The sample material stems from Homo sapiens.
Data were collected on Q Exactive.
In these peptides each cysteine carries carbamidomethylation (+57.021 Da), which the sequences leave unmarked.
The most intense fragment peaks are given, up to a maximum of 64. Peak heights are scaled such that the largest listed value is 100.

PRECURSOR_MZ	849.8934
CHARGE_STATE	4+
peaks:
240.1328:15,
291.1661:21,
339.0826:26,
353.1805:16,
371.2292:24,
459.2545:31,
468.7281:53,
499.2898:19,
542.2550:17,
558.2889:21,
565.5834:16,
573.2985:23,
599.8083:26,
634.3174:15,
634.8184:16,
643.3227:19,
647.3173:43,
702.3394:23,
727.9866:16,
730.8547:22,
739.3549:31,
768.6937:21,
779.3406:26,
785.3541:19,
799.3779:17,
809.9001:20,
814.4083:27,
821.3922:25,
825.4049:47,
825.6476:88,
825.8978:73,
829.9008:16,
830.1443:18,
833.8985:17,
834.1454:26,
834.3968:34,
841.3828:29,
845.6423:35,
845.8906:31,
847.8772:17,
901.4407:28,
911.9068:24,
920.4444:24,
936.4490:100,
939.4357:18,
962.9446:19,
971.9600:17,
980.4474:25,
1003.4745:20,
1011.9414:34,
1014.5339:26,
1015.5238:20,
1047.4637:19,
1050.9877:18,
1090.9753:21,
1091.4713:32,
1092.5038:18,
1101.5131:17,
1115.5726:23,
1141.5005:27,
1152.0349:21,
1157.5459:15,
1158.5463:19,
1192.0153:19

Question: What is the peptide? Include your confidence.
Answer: KEIQWESLTTSAAEGAHPS[Phospho]PLM[Oxidation]PHENPASGK
Certainty: high, 98%

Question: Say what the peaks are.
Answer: b2-H2O+ at 240.1328 | y3+ at 291.1661 | b3+ at 371.2292 | y5+ at 459.2545 | y9++ at 468.7281 | b4+ at 499.2898 | y10++ at 542.2550 | b9++ at 558.2889 | y15+++ at 565.5834 | y6+ at 573.2985 | b10-H2O++ at 599.8083 | b11-H2O++ at 643.3227 | y12++ at 647.3173 | y7+ at 702.3394 | y14++ at 779.3406 | b6+ at 814.4083 | y8-H2O+ at 821.3922 | prec-H3PO4++++ at 825.4049 | prec-H3PO4++++ iso1 at 825.6476 | prec-H3PO4++++ iso2 at 825.8978 | prec-CH4SO++++ at 833.8985 | prec-CH4SO++++ iso1 at 834.1454 | y16-H3PO4++ at 834.3968 | prec-NH3++++ at 845.6423 | prec-NH3++++ iso1 at 845.8906 | y15++ at 847.8772 | b7+ at 901.4407 | y17++ at 911.9068 | b17++ at 920.4444 | y9+ at 936.4490 | y19-H3PO4++ at 962.9446 | b19-H3PO4++ at 1003.4745 | y19++ at 1011.9414 | b8+ at 1014.5339 | b8+ iso1 at 1015.5238 | y20++ at 1047.4637 | y21++ at 1090.9753 | y21++ iso1 at 1091.4713 | b9+ at 1115.5726 | y22++ at 1141.5005 | b21++ at 1157.5459 | y23++ at 1192.0153

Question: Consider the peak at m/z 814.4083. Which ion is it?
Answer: m/z 814.4083 is assigned as b6+, that is, the first 6 residues (KEIQWE), charge 1+.

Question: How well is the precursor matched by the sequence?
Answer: That is an error of -1.4 ppm, since the calculated m/z is 849.8946.

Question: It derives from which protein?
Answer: G-protein coupled receptor 143 (GPR143, P51810), residues 325 to 355.

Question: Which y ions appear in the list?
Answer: y3, y5, y6, y7, y9, y10, y12, y14, y15, y17, y19, y20, y21, y22 and y23.